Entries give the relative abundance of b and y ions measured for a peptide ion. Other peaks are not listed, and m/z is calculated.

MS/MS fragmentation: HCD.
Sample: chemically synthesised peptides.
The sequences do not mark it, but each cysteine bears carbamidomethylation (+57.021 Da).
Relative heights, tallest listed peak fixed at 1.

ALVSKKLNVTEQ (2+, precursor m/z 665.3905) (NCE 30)
147.076: 1.00 "y1+"
185.128: 0.95 "b2+"
276.119: 0.23 "y2+"
284.197: 0.29 "b3+"
371.229: 0.08 "b4+"
377.167: 0.23 "y3+"
499.324: 0.05 "b5+"
523.796: 0.13 "y9++"
527.835: 0.07 "b10++"
573.330: 0.37 "y10++"
592.356: 0.28 "b11++"
627.419: 0.08 "b6+"
629.872: 0.07 "y11++"
740.503: 0.12 "b7+"
831.457: 0.15 "y7+"
854.546: 0.09 "b8+"
953.614: 0.25 "b9+"
959.552: 0.09 "y8+"
1046.584: 0.43 "y9+"
1054.662: 0.17 "b10+"
1145.652: 0.20 "y10+"
1183.704: 0.09 "b11+"

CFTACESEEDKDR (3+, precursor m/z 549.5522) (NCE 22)
175.119: 0.03 "y1+"
209.624: 0.02 "y3++"
308.106: 0.18 "b2+"
409.154: 0.05 "b3+"
418.241: 0.01 "y3+"
439.696: 0.05 "y7++"
480.191: 0.01 "b4+"
504.217: 0.02 "y8++"
533.268: 0.01 "y4+"
584.233: 0.16 "y9++"
619.751: 0.25 "y10++"
662.310: 0.01 "y5+"
670.275: 1.00 "y11++"
736.769: 0.02 "b12++"
743.809: 0.09 "y12++"
769.264: 0.02 "b6+"
791.353: 0.01 "y6+"
878.385: 0.01 "y7+"

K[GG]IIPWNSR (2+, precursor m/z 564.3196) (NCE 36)
175.119: 0.05 "y1+"
262.151: 0.02 "y2+"
330.167: 0.03 "y5++"
356.229: 0.07 "b2+"
376.194: 0.03 "y3+"
469.313: 0.11 "b3+"
562.273: 0.05 "y4+"
659.326: 1.00 "y5+"
772.410: 0.50 "y6+"
885.494: 0.12 "y7+"

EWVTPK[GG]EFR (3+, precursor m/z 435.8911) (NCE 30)
175.119: 0.04 "y1+"
316.129: 0.03 "b2+"
322.187: 0.13 "y2+"
347.188: 0.02 "y4++"
395.714: 1.00 "y5++"
446.238: 0.19 "y6++"
451.230: 0.16 "y3+"
693.368: 0.11 "y4+"
790.421: 0.16 "y5+"
891.468: 0.02 "y6+"

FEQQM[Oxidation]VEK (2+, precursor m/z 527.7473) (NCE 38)
147.113: 0.98 "y1+"
276.155: 1.00 "y2+"
277.118: 0.96 "b2+"
375.224: 0.73 "y3+"
405.177: 0.13 "b3+"
522.259: 0.98 "y4+"
533.235: 0.18 "b4+"
650.318: 0.55 "y5+"
778.376: 0.84 "y6+"
907.419: 0.56 "y7+"

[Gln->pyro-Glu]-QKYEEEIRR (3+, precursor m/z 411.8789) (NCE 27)
175.119: 0.06 "y1+"
222.656: 0.31 "y3++"
240.134: 0.22 "b2+"
287.177: 0.08 "y4++"
351.698: 0.18 "y5++"
403.198: 0.06 "b3+"
416.220: 0.39 "y6++"
497.751: 1.00 "y7++"
530.259: 0.01 "b8++"
532.240: 0.02 "b4+"

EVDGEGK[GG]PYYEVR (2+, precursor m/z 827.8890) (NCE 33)
175.119: 0.05 "y1+"
229.118: 0.02 "b2+"
274.187: 0.10 "y2+"
401.167: 0.01 "b4+"
403.230: 0.05 "y3+"
530.209: 0.01 "b5+"
534.777: 0.01 "y7++"
566.293: 0.05 "y4+"
713.833: 0.01 "y11++"
729.357: 0.04 "y5+"
826.409: 1.00 "y6+"
829.369: 0.03 "b7+"
1068.547: 0.06 "y7+"
1125.569: 0.23 "y8+"
1254.611: 0.04 "y9+"
1311.633: 0.07 "y10+"
1426.660: 0.09 "y11+"

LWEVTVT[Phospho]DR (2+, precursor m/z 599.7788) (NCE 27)
175.119: 0.10 "y1+"
290.146: 0.19 "y2+"
300.171: 1.00 "b2+"
429.213: 0.47 "b3+"
528.282: 0.11 "b4+"
543.237: 0.10 "y8++"
570.228: 0.11 "y4+"
671.276: 0.47 "y5+"
770.344: 0.58 "y6+"
899.387: 0.87 "y7+"
1085.466: 0.07 "y8+"

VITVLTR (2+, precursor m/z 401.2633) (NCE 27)
175.119: 0.04 "y1+"
213.160: 0.15 "b2+"
276.167: 0.02 "y2+"
314.207: 0.03 "b3+"
389.251: 0.12 "y3+"
488.319: 0.10 "y4+"
589.367: 1.00 "y5+"
702.451: 0.06 "y6+"

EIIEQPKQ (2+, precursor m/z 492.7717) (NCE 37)
147.076: 0.17 "y1+"
243.134: 0.30 "b2+"
275.171: 0.24 "y2+"
372.224: 1.00 "y3+"
500.283: 0.08 "y4+"
629.325: 0.21 "y5+"
742.409: 0.18 "y6+"
855.493: 0.02 "y7+"

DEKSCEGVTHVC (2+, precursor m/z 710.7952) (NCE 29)
179.048: 0.51 "y1+"
245.077: 0.17 "b2+"
278.117: 0.82 "y2+"
373.172: 0.19 "b3+"
415.176: 0.55 "y3+"
460.204: 0.30 "b4+"
481.197: 0.01 "y8++"
503.711: 0.03 "b9++"
516.224: 0.49 "y4+"
572.240: 1.00 "b10++"
588.760: 0.99 "y10++"
615.292: 0.07 "y5+"
620.234: 0.08 "b5+"
621.775: 0.52 "b11++"
653.282: 0.59 "y11++"
672.313: 0.36 "y6+"
749.277: 0.10 "b6+"
801.356: 0.16 "y7+"
806.299: 0.03 "b7+"
905.367: 0.09 "b8+"
961.387: 0.28 "y8+"
1006.415: 0.17 "b9+"
1048.419: 0.74 "y9+"
1143.474: 0.17 "b10+"
1176.514: 0.07 "y10+"
1242.542: 0.04 "b11+"

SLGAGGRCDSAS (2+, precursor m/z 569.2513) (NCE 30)
106.050: 0.07 "y1+"
177.087: 0.08 "y2+"
201.123: 0.37 "b2+"
258.145: 0.29 "b3+"
329.182: 0.08 "b4+"
469.193: 0.07 "y10++"
481.211: 0.06 "b10++"
525.735: 0.03 "y11++"
695.278: 0.03 "y6+"
752.299: 0.06 "y7+"
809.321: 0.47 "y8+"
874.384: 0.03 "b9+"
880.358: 0.15 "y9+"
937.379: 1.00 "y10+"
961.416: 0.08 "b10+"
1032.453: 0.04 "b11+"

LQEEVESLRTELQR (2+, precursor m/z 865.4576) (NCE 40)
175.119: 1.00 "y1+"
242.150: 0.89 "b2+"
303.178: 0.09 "y2+"
371.193: 0.27 "b3+"
416.262: 0.34 "y3+"
458.272: 0.02 "y7++"
500.235: 0.12 "b4+"
501.788: 0.28 "y8++"
545.304: 0.11 "y4+"
566.309: 0.03 "y9++"
615.844: 0.16 "y10++"
646.352: 0.27 "y5+"
680.365: 0.10 "y11++"
744.886: 0.03 "y12++"
808.916: 0.05 "y13++"
1084.563: 0.03 "b9+"
1185.611: 0.03 "b10+"
1314.654: 0.13 "b11+"